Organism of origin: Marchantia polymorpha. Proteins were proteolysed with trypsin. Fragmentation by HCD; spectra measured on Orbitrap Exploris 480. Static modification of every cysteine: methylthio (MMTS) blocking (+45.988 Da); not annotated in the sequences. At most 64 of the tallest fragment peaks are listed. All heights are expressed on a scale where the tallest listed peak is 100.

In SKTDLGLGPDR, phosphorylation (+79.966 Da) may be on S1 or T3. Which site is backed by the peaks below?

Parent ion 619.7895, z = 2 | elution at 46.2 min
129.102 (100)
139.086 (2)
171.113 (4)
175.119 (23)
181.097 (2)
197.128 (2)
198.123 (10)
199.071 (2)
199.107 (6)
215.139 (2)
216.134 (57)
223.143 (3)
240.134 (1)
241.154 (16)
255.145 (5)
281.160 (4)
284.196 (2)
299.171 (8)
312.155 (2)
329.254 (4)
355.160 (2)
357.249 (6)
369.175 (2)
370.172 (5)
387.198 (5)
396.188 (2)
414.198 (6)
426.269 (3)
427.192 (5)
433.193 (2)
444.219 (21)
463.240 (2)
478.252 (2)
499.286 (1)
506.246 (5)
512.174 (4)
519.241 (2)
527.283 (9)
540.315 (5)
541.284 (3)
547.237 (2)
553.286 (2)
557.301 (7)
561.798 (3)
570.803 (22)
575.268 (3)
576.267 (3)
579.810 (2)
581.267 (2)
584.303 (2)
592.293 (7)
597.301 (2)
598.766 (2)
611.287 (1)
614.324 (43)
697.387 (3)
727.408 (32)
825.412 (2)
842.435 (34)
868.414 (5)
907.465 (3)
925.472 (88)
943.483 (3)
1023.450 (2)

The site turns out to be T3: SKT(ph)DLGLGPDR. Supporting ion data: b_2+ at 216.134 and y_9+ at 1023.450. Fit: T3, not S1.

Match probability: 0.99
Fragment annotation:
175.12: y_1+
387.20: y_3+
444.22: y_4+
557.30: y_5+
614.32: y_6+
727.41: y_7+
842.44: y_8+
1023.45: y_9+
216.13: b_2+
512.17: b_4+
370.17: y_3-NH3+
427.19: y_4-NH3+
597.30: y_6-NH3+
825.41: y_8-NH3+
925.47: y_9-H3PO4+
463.24: y_9-H3PO4++
198.12: b_2-H2O+
199.11: b_2-NH3+
299.17: b_3-H3PO4+
414.20: b_4-H3PO4+
527.28: b_5-H3PO4+
584.30: b_6-H3PO4+
697.39: b_7-H3PO4+
570.80: p-H3PO4++
171.11: internal LG
284.20: internal LGL